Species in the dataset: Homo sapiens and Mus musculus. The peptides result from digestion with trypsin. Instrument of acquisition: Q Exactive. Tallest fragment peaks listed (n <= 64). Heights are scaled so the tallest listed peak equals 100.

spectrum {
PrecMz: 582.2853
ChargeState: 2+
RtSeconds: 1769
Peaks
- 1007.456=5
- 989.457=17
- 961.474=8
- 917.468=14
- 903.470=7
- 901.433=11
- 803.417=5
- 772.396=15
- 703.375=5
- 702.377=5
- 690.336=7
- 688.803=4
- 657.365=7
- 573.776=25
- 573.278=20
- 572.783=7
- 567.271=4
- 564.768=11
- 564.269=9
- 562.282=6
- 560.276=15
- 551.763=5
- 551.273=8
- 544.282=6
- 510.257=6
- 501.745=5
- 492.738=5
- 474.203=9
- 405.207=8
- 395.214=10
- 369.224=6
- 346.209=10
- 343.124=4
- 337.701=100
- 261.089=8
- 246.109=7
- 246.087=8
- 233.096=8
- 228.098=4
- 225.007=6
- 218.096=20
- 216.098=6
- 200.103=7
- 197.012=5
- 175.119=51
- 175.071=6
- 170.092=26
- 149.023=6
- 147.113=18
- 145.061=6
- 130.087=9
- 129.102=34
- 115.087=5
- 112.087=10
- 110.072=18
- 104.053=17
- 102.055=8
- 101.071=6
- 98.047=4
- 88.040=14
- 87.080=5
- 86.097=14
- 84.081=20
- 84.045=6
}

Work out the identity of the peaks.
| m/z | ion |
|---|---|
| 175.119 | y_1 |
| 405.207 | y_3 |
| 337.701 | y_5++ |
| 395.214 | y_6++ |
| 510.257 | y_8++ |
| 145.061 | b_2 |
| 246.109 | b_3 |
| 989.457 | b_9 |
| 544.282 | y_4-NH3 |
| 657.365 | y_5-NH3 |
| 772.396 | y_6-NH3 |
| 901.433 | y_7-NH3 |
| 501.745 | y_8-NH3++ |
| 228.098 | b_3-H2O |
| 573.278 | prec-H2O++ |
| 573.776 | prec-NH3++ |
| 84.045 | E-H2O immonium |
| 86.097 | L/I immonium |
| 88.040 | D immonium |
| 102.055 | E immonium |
| 112.087 | R-NH3 immonium |

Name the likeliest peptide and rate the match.
SGTEDLRTER (almost certain, 99%)

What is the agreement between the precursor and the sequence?
Compared with the calculated m/z (582.2862), the error amounts to -1.5 ppm.

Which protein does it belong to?
EH domain-binding protein 1 (EHBP1, Q8NDI1, Homo sapiens), residues 983 to 992.